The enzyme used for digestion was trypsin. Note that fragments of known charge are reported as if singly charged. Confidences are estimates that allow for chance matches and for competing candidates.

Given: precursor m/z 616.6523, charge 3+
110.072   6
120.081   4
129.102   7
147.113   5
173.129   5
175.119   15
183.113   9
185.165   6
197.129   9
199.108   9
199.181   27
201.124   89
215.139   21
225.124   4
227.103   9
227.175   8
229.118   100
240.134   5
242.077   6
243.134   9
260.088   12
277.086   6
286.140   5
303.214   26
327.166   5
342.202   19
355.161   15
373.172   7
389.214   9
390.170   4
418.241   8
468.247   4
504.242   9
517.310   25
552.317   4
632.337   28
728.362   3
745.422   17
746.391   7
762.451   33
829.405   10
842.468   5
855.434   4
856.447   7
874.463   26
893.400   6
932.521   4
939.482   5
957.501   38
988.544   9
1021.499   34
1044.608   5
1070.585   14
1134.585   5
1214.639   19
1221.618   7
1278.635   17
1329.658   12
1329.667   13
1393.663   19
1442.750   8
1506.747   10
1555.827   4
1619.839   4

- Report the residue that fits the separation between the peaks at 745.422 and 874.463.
  Gap of 129.041 observed, consistent with residue mass 129.043 for glutamate (E).

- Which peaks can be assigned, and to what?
  y1-H2O	129.102
y1	147.113
internal LL-CO	199.181
a2	201.124
internal EL-CO	215.139
internal EL-H2O	225.124
internal LL	227.175
b2	229.118
internal DGS-H2O	242.077
internal EL	243.134
internal DGS	260.088
internal M(ox)E	277.086
internal LDG	286.140
y2	303.214
b3	342.202
internal LDGS	373.172
internal IM(ox)E	390.170
y3	418.241
y4	517.310
y5	632.337
y6	745.422
y7-H2O	856.447
y7	874.463
y8-CH4SO	957.501
y8	1021.499
y9-CH4SO	1070.585
y9	1134.585
y11-CH4SO	1214.639
y10	1221.618
y11	1278.635
y12-CH4SO	1329.667
y12	1393.663
y13-CH4SO	1442.750
y13	1506.747
y14-CH4SO	1555.827
y14	1619.839

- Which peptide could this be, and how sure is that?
  VELLDGSIM(ox)ELDVDRK, 0.99

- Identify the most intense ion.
  It is b2 at m/z 229.118: the first 2 residues (VE), charge 1+.